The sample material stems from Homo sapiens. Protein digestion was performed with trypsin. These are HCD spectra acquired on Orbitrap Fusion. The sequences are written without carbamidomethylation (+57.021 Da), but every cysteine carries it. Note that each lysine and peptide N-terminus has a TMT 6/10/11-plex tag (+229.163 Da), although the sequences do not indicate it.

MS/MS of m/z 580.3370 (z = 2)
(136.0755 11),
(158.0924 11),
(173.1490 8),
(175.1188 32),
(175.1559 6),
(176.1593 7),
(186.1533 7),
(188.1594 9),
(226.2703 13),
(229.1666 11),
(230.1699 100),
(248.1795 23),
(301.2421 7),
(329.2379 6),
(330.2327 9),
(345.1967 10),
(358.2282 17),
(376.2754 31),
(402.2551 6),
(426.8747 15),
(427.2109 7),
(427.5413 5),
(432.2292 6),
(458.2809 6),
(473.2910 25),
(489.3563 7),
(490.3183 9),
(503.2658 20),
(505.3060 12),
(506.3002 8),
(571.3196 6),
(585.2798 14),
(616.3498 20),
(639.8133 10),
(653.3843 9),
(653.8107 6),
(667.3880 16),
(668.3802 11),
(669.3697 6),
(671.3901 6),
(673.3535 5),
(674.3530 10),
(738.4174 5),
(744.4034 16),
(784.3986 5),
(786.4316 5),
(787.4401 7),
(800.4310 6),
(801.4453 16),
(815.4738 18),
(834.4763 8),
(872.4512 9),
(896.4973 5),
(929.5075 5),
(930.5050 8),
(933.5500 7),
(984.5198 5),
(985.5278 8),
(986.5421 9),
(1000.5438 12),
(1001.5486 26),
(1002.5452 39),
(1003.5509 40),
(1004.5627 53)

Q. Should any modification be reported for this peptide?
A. No.

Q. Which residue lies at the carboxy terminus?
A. Arginine (R).

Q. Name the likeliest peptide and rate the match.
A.
* DSALQQLR (99%)

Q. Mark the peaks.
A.
y1	175.12
y7	815.47
b1	345.20
b2	432.23
b3	503.27
b4	616.35
b5	744.40
y1-17	158.09
whole tag	230.17

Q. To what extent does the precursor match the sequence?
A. Compared with the calculated m/z (580.3353), the error amounts to +3.0 ppm.

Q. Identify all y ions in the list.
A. y1 and y7.